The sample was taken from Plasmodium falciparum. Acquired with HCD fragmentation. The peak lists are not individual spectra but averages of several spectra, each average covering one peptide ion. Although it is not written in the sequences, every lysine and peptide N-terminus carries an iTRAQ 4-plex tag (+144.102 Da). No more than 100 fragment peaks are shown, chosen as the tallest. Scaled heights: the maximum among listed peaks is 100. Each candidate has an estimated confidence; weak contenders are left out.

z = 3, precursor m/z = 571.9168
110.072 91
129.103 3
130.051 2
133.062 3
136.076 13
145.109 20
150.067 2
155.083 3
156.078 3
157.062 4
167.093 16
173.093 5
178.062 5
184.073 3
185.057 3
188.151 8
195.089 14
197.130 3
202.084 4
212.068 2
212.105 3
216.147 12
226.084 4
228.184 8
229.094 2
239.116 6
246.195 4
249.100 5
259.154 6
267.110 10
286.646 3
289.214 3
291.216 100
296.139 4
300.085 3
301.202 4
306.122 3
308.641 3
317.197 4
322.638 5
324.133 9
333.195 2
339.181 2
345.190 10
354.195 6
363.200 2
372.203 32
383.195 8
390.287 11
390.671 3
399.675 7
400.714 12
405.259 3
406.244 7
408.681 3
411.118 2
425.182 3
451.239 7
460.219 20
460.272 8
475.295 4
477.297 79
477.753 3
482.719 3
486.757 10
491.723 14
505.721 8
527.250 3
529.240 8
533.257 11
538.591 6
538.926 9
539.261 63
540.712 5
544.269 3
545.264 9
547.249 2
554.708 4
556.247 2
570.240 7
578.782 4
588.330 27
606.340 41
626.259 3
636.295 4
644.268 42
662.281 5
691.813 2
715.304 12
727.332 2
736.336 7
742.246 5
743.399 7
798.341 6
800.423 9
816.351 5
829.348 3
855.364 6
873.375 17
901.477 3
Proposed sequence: AEDS[Phospho]DATGHEWK, probability 99%
Molecular formula: C64[13C]6H105N18[15N]2O28P
Monoisotopic mass: 1712.7287 Da
Explained intensity: 75%
Cleavages seen: 11 of 11
Residues the ladder does not order: none
Assignments:
ion	m/z
immonium H	110.072
intact tag	145.109
internal-AT-H2O	155.083
internal-GH-CO	167.093
internal-AT	173.093
a1	188.151
internal-GH	195.089
b1	216.147
internal-HE-CO	239.116
internal-HE-H2O	249.100
internal-HE	267.110
y1	291.216
internal-TGH	296.139
internal-GHE-H2O	306.122
a2	317.197
internal-GHE	324.133
b2	345.190
y4-H2O++	363.200
y4++	372.203
y5++	400.714
internal-TGHE	425.182
y6++	451.239
b3	460.219
y2-NH3	460.272
y2	477.297
y7-H2O++	477.753
y7++	486.757
b9-H3PO4++	505.721
b4-H3PO4	529.240
p-H3PO4+++	539.261
y8++	544.269
b9++	554.708
b10-H3PO4++	570.240
y9-H3PO4++	578.782
y3-H2O	588.330
y3	606.340
y10-H3PO4++	636.295
b5-H3PO4	644.268
b6-H3PO4	715.304
b5	742.246
y4	743.399
y5	800.423
b7-H3PO4	816.351
b8-H3PO4	873.375
y6	901.477